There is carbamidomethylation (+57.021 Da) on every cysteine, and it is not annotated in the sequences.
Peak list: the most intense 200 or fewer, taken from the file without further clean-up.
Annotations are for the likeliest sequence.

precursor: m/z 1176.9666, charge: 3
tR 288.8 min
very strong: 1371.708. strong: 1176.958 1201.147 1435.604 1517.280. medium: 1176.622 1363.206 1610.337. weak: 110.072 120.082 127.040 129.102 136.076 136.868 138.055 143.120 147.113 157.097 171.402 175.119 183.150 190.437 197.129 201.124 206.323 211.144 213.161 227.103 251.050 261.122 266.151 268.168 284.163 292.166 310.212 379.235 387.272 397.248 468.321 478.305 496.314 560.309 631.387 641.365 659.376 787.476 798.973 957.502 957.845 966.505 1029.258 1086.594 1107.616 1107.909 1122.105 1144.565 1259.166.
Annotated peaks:
mz,ion
1371.708,y26^2
1176.958,prec^3
1517.280,y28^2
1201.147,y23^2
1610.337,y30^2
1363.206,y26-17^2
1086.594,y20^2
379.235,b4-18
387.272,y3
787.476,b7
478.305,b5-18
1122.105,y21^2
397.248,b4
659.376,b6
310.212,b3
496.314,b5
211.144,b2
641.365,b6-18
292.166,internal-YK
183.150,a2
175.119,y1
136.076,imm Y
227.103,internal-PE
201.124,internal-SL
213.161,internal-LV
120.082,imm F
Top hit: PLVSVYKPEDGTASGTSLMPSVFLSPLRPDLVR - probable
Modifications: none | Error: +2.3 ppm | Explained intensity: 83% | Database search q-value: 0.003 | Measured neutral mass: 3527.878 Da | Order taken from the database: P1-L2, P8-D10, G11-T12, S14-D30, L31-V32

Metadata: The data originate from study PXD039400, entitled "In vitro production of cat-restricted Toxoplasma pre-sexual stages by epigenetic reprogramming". Organisms in this study: Homo sapiens and Toxoplasma gondii RH. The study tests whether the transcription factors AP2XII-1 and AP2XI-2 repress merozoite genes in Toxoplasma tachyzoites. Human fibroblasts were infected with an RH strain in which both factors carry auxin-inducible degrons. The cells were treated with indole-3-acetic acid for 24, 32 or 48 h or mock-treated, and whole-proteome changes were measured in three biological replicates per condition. Conditions of this sample: strain: RH AP2XII-1 mAID / AP2XI-2 mAID; material: infected human foreskin fibroblast cells; genotype: AP2XII-1 and AP2XI-2 conditional double knockdown (auxin-inducible degron); treatment: indole-3-acetic acid (AP2 depletion); time: 48 h; medium: DMEM with 10% fetal bovine serum. For digestion, trypsin was used. Instrument | Q Exactive HF.